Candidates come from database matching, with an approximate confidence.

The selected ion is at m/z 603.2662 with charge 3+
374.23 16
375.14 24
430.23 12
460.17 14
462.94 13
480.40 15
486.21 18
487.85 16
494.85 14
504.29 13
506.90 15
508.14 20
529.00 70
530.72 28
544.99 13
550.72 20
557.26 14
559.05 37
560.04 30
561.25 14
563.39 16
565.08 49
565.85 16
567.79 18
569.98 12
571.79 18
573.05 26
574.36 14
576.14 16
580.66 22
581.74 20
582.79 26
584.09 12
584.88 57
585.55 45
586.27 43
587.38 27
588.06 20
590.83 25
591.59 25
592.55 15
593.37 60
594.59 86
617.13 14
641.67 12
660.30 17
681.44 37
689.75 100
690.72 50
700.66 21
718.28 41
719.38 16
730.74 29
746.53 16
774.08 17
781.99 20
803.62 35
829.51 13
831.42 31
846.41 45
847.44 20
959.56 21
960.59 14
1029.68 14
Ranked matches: {"AMYLNS[Phospho]EVQHT[Phospho]KVK": 0.75, "AMY[Phospho]LNSEVQHT[Phospho]KVK": 0.10}
The fragments leave the site open.
Observed mass: 1806.777 Da
Fragment assignments (first sequence):
- 374.23: y3
- 460.17: y7++
- 494.85: b8++
- 559.05: b9++
- 593.37: b5
- 781.99: b12++
- 803.62: y12++
- 831.42: b13++

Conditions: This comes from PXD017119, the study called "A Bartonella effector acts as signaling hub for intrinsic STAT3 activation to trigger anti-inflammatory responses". Species: Mus musculus. Mouse dendritic-like JAWS II cells were induced to express GFP-fused Bartonella henselae effector BepD constructs. Phosphoproteomics was used to identify signaling changes, including STAT3 stimulation. The sample: strain: JAWS II; extract: TiO2 phosphopeptide enrichment. Acquired on LTQ Orbitrap Elite. Fragment m/z values are accurate only to about 0.5.